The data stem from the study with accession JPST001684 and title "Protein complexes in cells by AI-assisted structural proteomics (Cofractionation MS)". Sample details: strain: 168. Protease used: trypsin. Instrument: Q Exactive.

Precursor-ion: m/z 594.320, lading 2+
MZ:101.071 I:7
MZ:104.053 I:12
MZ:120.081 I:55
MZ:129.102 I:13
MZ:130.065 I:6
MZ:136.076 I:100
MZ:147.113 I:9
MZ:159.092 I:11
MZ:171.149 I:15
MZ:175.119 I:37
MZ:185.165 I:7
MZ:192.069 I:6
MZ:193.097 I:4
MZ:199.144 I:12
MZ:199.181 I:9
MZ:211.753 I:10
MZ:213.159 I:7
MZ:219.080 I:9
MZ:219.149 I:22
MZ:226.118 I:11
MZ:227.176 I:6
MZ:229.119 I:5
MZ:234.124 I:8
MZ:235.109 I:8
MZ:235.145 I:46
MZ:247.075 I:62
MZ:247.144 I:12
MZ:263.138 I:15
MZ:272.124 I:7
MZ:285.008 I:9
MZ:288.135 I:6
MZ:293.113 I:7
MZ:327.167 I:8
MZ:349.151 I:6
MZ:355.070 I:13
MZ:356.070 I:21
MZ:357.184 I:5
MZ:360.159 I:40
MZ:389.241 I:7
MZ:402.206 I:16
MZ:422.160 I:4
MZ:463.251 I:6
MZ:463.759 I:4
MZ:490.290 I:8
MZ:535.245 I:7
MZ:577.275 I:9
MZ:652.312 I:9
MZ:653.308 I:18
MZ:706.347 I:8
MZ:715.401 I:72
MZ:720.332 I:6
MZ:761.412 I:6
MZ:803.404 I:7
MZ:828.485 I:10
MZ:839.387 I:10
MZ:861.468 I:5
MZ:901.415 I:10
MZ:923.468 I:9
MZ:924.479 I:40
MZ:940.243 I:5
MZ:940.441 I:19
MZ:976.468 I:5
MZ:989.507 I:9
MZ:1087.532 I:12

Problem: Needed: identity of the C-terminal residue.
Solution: K = lysine.

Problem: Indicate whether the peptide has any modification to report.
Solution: The answer is no.

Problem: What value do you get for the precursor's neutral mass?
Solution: With 1.00728 as the proton mass, (m/z − 1.00728) × 2 = 1186.625 Da.

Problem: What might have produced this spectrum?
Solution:
* MDLLPQTIEK (0.99)

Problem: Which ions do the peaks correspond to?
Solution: 715.401 y6, 247.075 b2, 360.159 b3, 129.102 y1-H2O, 104.053 imm. M, 828.485 y7, 219.080 a2, 147.113 y1, 327.167 internal-PQT, 490.290 y4, 389.241 y3, 101.071 imm. Q

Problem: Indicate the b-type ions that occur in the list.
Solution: b2 and b3.

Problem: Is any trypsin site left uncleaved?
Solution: Zero missed sites.